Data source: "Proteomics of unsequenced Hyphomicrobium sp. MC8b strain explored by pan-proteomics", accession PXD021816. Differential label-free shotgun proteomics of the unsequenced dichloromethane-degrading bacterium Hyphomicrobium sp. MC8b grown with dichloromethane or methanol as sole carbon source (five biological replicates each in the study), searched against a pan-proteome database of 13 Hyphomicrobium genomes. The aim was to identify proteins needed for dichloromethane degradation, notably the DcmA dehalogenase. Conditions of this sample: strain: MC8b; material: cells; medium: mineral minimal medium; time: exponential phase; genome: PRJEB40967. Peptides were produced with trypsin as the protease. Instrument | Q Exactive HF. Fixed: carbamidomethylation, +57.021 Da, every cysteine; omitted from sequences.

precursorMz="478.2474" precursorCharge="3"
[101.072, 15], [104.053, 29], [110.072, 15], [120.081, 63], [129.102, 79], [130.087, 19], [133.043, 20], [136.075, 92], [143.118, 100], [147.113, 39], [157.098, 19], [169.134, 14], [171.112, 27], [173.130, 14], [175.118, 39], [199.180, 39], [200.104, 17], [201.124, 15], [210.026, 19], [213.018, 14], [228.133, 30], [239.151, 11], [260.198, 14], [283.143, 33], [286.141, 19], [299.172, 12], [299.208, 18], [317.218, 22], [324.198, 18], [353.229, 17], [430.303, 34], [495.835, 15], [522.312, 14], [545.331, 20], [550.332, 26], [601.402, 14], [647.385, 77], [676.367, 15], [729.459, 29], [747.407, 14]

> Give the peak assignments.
{"147.113": "y1 +K", "260.198": "y2 +L", "317.218": "y3 +G", "430.303": "y4 +L", "545.331": "y5 +D", "676.367": "y6 +M", "747.407": "y7 +A", "171.112": "b2 +AV", "228.133": "b3 +G", "129.102": "y1-H2O", "130.087": "y1-NH3", "299.208": "y3-H2O", "143.118": "a2", "286.141": "internal DLG", "299.172": "internal VAQ", "101.072": "immonium Q", "104.053": "immonium M", "133.043": "immonium C(cam)"}

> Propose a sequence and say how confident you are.
AVGVAQCAMDLGLK
Confidence in the match: very high, 99%